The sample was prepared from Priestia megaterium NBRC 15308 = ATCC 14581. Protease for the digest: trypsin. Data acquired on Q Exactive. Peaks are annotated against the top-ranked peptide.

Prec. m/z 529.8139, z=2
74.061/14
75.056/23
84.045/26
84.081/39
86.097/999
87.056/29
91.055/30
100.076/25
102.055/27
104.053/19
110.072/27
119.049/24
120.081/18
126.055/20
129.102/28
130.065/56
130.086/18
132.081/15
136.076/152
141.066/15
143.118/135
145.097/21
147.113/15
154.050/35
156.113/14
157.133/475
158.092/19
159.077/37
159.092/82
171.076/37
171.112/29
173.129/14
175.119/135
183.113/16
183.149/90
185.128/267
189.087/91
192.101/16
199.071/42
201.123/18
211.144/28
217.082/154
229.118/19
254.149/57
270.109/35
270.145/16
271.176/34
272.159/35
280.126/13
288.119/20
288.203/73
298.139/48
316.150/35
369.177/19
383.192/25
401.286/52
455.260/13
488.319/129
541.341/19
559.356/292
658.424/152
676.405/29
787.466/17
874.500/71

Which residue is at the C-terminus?
R, that is, arginine.

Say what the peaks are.
y1 +R at 175.119; y2 +L at 288.203; y3 +I at 401.286; y4 +S at 488.319; y5 +A at 559.356; y6 +V at 658.424; y7 +E at 787.466; y8 +S at 874.500; b2 +LA at 185.128; b3 +S at 272.159; y1-NH3 at 158.092; y2-NH3 at 271.176; y5-H2O at 541.341; b3-H2O at 254.149; b4-H2O at 383.192; a2 at 157.133; internal AS-H2O at 141.066; internal VA-CO at 143.118; internal AS at 159.077; internal VA at 171.112; internal SI-CO at 173.129; internal SI-H2O at 183.113; internal SE-CO at 189.087; internal SE-H2O at 199.071; internal SI at 201.123; internal SE at 217.082; internal EV at 229.118; internal ASE-H2O at 270.109; internal ASE at 288.119; internal SEV-H2O at 298.139; internal SEV at 316.150; imm(E-H2O) at 84.045; imm(L/I) at 86.097; imm(E) at 102.055

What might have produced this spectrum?
LASEVASILR
Match probability: 99%
Other possibilities: nothing close

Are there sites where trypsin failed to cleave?
Missed cleavages: none.

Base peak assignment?
The signal at m/z 86.097 is annotated imm(L/I): the immonium ion of leucine or isoleucine.